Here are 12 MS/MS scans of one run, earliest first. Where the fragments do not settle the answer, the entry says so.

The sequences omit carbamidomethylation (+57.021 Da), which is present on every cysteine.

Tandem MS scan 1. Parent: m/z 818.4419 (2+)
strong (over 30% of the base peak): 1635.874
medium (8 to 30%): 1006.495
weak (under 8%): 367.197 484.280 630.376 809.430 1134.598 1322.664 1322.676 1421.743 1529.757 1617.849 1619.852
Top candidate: TIVSTKPVNNSQYGK, 0.90
PTMs: none; Chemical formula: C71H118N20O24
Peak labels: 1635.874 -> p | 1006.495 -> y9 | 1421.743 -> y13 | 1322.676 -> y12 | 809.430 -> p-H2O++ | 367.197 -> y3 | 1134.598 -> y10 | 630.376 -> b6 | 484.280 -> b5-H2O

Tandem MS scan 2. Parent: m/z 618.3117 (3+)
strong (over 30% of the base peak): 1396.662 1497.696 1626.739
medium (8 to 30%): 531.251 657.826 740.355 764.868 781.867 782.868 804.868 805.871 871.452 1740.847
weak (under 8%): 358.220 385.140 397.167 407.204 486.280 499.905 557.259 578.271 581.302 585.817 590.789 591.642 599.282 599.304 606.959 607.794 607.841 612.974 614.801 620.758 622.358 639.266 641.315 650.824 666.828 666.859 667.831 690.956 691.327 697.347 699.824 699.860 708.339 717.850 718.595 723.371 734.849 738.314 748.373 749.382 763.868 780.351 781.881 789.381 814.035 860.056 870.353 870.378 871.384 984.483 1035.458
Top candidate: LIETPSVKDEM[+15.9949]NGTFR, 0.90
PTMs: oxidation on M11; Chemical formula: C79H129N21O28S
Peak labels: 1626.739 -> y14 | 1396.662 -> y12 | 1497.696 -> y13 | 804.868 -> y14-H2O++ | 740.355 -> y13-H2O++ | 499.905 -> y13+++ | 557.259 -> y9++ | 871.384 -> y7 isotope | 870.378 -> y7

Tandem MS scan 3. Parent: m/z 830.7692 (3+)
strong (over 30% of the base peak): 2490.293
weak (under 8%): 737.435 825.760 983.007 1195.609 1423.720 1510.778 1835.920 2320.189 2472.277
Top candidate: AVENIKPESVVENTNETGKIYR, 0.90
PTMs: none; Chemical formula: C107H176N30O38; Source protein: RHS repeat-associated core domain-containing protein (D1632_15395, A0A3M7L9P9)
Peak labels: 2490.293 -> p | 1835.920 -> y16 | 2320.189 -> y20 | 737.435 -> y6 | 1195.609 -> y10 | 1423.720 -> y12 | 1510.778 -> b14

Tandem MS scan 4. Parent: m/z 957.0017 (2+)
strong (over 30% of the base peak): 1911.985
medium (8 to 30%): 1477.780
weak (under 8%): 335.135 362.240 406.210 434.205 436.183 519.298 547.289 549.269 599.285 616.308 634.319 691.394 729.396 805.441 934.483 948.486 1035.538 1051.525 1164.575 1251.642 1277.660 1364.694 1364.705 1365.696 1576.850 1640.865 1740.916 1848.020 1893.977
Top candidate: TGNYIISIETEKQTTSK, 0.90
PTMs: none; Chemical formula: C82H137N21O31; Source protein: T9SS C-terminal target domain-containing protein (D1632_13705, A0A3M7L7R4)
Peak labels: 1477.780 -> b13 | 1251.642 -> y11 | 1051.525 -> y9 | 436.183 -> b4 | 948.486 -> p-NH3++ | 549.269 -> b5 | 1364.705 -> y12 | 1640.865 -> y14

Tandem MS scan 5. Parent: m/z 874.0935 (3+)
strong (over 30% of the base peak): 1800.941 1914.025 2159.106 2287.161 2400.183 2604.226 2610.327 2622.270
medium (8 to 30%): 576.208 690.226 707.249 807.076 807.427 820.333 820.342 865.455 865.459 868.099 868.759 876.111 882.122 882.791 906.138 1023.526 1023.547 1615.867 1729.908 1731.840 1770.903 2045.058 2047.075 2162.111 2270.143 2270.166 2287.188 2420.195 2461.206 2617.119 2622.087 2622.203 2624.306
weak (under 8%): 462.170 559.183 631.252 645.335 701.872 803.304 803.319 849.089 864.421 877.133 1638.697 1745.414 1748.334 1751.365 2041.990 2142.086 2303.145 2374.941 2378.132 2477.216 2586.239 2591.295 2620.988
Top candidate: SDMQNMIANNVIVENRNPQGFTK, 0.90
PTMs: none; Chemical formula: C109H178N34O37S2; Source protein: RHS repeat-associated core domain-containing protein (D1632_15395, A0A3M7L9P9)
Peak labels: 1914.025 -> y17 | 1800.941 -> y16 | 2159.106 -> y19 | 2400.183 -> y21-H2O | 2287.161 -> y20 | 2045.058 -> y18 | 1729.908 -> y15 | 690.226 -> b6-NH3 | 2270.143 -> y20-NH3 | 707.249 -> b6 | 576.208 -> b5 | 820.333 -> b7 | 865.455 -> y15++ | 868.099 -> p-H2O+++ | 1615.867 -> y14 | 701.872 -> y12++ | 559.183 -> b5-NH3 | 2142.086 -> y19-NH3 | 462.170 -> b4 | 803.304 -> b7-NH3 | 645.335 -> y11++

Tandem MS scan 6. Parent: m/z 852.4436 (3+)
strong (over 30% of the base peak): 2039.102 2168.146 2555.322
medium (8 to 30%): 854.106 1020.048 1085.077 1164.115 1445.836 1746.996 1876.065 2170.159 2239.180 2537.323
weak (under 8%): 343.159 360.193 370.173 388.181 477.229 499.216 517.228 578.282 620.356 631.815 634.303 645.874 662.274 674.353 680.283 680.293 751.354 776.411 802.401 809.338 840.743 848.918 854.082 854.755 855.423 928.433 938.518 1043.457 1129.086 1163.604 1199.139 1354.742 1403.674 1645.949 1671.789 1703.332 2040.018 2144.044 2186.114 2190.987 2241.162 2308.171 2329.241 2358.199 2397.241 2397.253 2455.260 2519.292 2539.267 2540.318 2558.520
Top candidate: TGASAEYETTVRPFNTNIMLVLK, 0.90
PTMs: none; Chemical formula: C113H183N29O36S; Source protein: GEVED domain-containing protein (D1632_15945, A0A3M7LAN5)
Peak labels: 2555.322 -> p | 2039.102 -> y17 | 2168.146 -> y18 | 2239.180 -> y19 | 1746.996 -> y15 | 1020.048 -> y17++ | 1164.115 -> y20++ isotope | 1876.065 -> y16 | 1445.836 -> y12 | 2397.253 -> y21 | 1163.604 -> y20++ | 938.518 -> y16++ | 517.228 -> b6 | 1645.949 -> y14 | 370.173 -> b5-H2O | 1199.139 -> y21++ | 499.216 -> b6-H2O | 388.181 -> b5 | 2308.171 -> y20-H2O | 809.338 -> b8 | 662.274 -> b7-H2O | 680.293 -> b7

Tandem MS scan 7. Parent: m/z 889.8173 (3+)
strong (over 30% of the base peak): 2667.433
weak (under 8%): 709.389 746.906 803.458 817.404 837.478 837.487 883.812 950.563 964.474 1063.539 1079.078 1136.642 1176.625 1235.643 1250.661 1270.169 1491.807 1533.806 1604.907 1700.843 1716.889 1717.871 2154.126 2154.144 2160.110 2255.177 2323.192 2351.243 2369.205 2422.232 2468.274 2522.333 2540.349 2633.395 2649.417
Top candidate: KAVNTSTDFVIQLDNAIKNSYVVK, 0.99
PTMs: none; Chemical formula: C119H195N31O38
Peak labels: 2667.433 -> p | 2422.232 -> b22 | 964.474 -> b9 | 2154.144 -> y19 | 1063.539 -> b10 | 817.404 -> b8 | 2369.205 -> y21 | 709.389 -> y6 | 2255.177 -> y20 | 883.812 -> p-H2O+++ | 2468.274 -> y22 | 2323.192 -> b21 | 1270.169 -> y23++ | 1250.661 -> y11 | 2522.333 -> y23-NH3 | 1491.807 -> y13 | 1176.625 -> b11 | 1717.871 -> b16 | 1604.907 -> y14 | 950.563 -> y8 | 837.487 -> y7 | 2351.243 -> y21-H2O | 2160.110 -> b20 | 1700.843 -> b16-NH3

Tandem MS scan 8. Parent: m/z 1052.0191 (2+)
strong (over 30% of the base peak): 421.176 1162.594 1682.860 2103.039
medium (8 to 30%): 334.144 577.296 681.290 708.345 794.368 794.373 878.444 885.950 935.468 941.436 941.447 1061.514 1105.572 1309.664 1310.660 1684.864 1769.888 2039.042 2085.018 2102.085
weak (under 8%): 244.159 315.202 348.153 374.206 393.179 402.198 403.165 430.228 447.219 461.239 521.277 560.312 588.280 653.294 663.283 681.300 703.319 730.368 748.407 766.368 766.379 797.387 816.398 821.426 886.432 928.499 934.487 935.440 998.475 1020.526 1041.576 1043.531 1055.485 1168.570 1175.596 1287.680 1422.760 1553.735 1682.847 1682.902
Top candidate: SM[+15.9949]VSPYIFGGIGGLMFDAPK, 0.99
PTMs: oxidation on M2; Chemical formula: C97H147N21O27S2
Peak labels: 2103.039 -> p | 1682.860 -> y16 | 421.176 -> b4 | 1162.594 -> y12 | 935.468 -> y9 | 794.373 -> b7 | 1769.888 -> y17 | 941.447 -> b8 | 577.296 -> y5 | 708.345 -> y6 | 1309.664 -> y13 | 1105.572 -> y11 | 334.144 -> b3 | 681.290 -> b6 | 878.444 -> y8 | 821.426 -> y7 | 374.206 -> internal-PYI | 403.165 -> b4-H2O | 998.475 -> b9 | 663.283 -> b6-H2O | 766.379 -> a7 | 1168.570 -> b11 | 430.228 -> y4 | 653.294 -> a6 | 393.179 -> a4 | 1422.760 -> y14 | 461.239 -> internal-SPYI | 521.277 -> internal-PYIF | 315.202 -> y3 | 1055.485 -> b10
Looks chimeric with: SSNLWNILLDANDGTILDK (2+), giving 402.198 -> b4 | 588.280 -> b5 | 1041.576 -> b9 | 1061.514 -> y10 | 1287.680 -> y12

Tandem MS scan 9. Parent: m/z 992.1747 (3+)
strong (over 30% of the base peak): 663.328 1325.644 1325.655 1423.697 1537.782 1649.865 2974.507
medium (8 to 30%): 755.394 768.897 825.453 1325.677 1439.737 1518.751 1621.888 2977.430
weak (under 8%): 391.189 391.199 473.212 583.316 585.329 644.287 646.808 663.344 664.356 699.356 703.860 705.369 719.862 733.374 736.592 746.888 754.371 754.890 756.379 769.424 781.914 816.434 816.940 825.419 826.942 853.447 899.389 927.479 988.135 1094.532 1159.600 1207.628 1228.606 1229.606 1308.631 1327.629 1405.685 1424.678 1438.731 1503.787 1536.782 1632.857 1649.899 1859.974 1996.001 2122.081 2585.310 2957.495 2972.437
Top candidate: IKSSTTDFVDISEIIPNNFVTYVTDR, 0.90
PTMs: none; Chemical formula: C133H208N32O45; Source protein: RHS repeat protein (D1632_15390, A0A3M7L862)
Peak labels: 663.328 -> y11++ | 1649.865 -> b15 | 2974.507 -> p | 1325.644 -> y11 | 1423.697 -> b13 | 768.897 -> b14++ | 1518.751 -> b14-H2O | 754.371 -> y6 | 853.447 -> y7 | 1632.857 -> b15-NH3 | 2122.081 -> b19 | 1438.731 -> y12 | 733.374 -> b7 | 1094.532 -> b10 | 1308.631 -> y11-NH3 | 816.940 -> b15-H2O++ isotope | 825.419 -> b15++ | 1536.782 -> b14 | 816.434 -> b15-H2O++ | 391.189 -> y3 | 1207.628 -> b11 | 1405.685 -> b13-H2O | 1996.001 -> y17 | 719.862 -> y12++ | 1229.606 -> y21++ | 1228.606 -> y10 | 473.212 -> internal-PNNF

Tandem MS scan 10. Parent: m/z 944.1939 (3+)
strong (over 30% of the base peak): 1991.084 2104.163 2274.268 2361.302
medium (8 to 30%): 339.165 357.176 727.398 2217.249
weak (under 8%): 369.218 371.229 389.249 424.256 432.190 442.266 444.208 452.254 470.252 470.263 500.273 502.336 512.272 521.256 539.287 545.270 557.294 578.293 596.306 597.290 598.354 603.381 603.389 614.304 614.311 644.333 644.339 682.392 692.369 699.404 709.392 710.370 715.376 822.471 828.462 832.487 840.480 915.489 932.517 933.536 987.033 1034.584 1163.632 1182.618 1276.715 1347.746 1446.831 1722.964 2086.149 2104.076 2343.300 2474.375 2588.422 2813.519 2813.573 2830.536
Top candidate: EINLSGIIPGNYIVAIETTTQTINKK, 0.99
PTMs: none; Chemical formula: C126H212N32O41; Source protein: T9SS C-terminal target domain-containing protein (D1632_17690, A0A3M7L7F5)
Peak labels: 1991.084 -> y18 | 2104.163 -> y19 | 2361.302 -> y22 | 2274.268 -> y21 | 357.176 -> b3 | 727.398 -> b7 | 2217.249 -> y20 | 339.165 -> b3-H2O | 2474.375 -> y23 | 596.306 -> b6-H2O | 840.480 -> b8 | 710.370 -> b7-NH3 | 1347.746 -> y12 | 545.270 -> internal-PGNYI | 442.266 -> a4 | 452.254 -> b4-H2O | 2588.422 -> y24 | 470.263 -> b4 | 614.311 -> b6 | 557.294 -> b5 | 699.404 -> a7 | 597.290 -> b6-NH3 | 1163.632 -> y10 | 371.229 -> internal-LSGI | 709.392 -> b7-H2O | 987.033 -> y18-H2O++ | 832.487 -> y7 | 1446.831 -> y13 | 2343.300 -> y22-H2O | 1276.715 -> y11 | 1034.584 -> y9 | 432.190 -> internal-PGNY | 539.287 -> b5-H2O | 1722.964 -> y15 | 603.381 -> y5 | 389.249 -> y3 | 502.336 -> y4 | 644.339 -> internal-PGNYIV | 933.536 -> y8 | 2086.149 -> y19-H2O | 822.471 -> b8-H2O

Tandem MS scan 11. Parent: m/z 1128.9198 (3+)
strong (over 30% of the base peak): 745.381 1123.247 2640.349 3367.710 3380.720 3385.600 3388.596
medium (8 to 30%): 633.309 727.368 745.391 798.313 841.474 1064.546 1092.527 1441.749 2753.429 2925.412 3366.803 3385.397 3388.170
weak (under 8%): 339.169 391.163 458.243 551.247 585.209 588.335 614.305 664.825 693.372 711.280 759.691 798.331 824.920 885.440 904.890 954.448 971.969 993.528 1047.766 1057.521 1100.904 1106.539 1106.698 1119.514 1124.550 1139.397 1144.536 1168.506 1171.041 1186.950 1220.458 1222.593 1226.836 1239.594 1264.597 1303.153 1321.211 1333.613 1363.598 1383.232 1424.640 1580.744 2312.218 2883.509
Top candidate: EFNIQIPDDQAEKITTVGHAIAYIEEVVNK, 0.60
Peak labels: 2640.349 -> y24 | 1123.247 -> p-NH3+++ | 2753.429 -> y25 | 727.368 -> b6-H2O | 745.391 -> b6 | 1064.546 -> y9 | 693.372 -> y12++ | 391.163 -> b3 | 993.528 -> y8 | 614.305 -> b5-H2O | 588.335 -> y5

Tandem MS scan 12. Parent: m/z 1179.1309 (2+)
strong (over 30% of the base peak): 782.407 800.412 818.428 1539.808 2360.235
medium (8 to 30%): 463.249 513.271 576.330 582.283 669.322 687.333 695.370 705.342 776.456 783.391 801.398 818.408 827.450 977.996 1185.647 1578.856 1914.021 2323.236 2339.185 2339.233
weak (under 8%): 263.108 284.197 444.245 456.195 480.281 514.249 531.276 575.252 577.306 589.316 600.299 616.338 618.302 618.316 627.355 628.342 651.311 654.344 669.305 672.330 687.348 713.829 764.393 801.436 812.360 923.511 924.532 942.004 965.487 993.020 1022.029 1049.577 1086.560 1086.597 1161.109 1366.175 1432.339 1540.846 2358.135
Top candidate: ITTQSSSIPWAVYFTVLSQTK, 0.99
PTMs: none; Chemical formula: C109H169N25O33; Source protein: T9SS C-terminal target domain-containing protein (D1632_13480, A0A3M7L7M7)
Peak labels: 800.412 -> b8-H2O | 818.428 -> b8 | 1539.808 -> y13 | 687.333 -> b7-H2O | 705.342 -> b7 | 463.249 -> y4 | 1185.647 -> y10 | 513.271 -> b5-H2O | 776.456 -> y7 | 576.330 -> y5 | 801.398 -> b8-NH3 | 1914.021 -> y17 | 600.299 -> b6-H2O | 618.302 -> b6 | 531.276 -> b5 | 444.245 -> b4 | 1086.597 -> y9 | 514.249 -> b5-NH3 | 923.511 -> y8

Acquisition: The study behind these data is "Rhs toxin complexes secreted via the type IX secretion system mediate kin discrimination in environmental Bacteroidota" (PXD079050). organism=Chryseobacterium nematophagum. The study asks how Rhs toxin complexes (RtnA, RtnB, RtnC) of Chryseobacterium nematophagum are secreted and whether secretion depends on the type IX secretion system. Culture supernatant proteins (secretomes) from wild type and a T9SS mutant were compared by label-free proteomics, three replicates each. Overnight culture supernatants were filtered and proteins precipitated with TCA, then digested with trypsin by FASP. Peptides were run by nanoLC on a C18 Aurora column coupled to a timsTOF HT in DDA-PASEF mode. Sample details: material: culture supernatant (secreted proteins); genotype: wild type; time: overnight culture; extract: TCA precipitation. Proteins were proteolysed with trypsin. The spectra were recorded on timsTOF HT.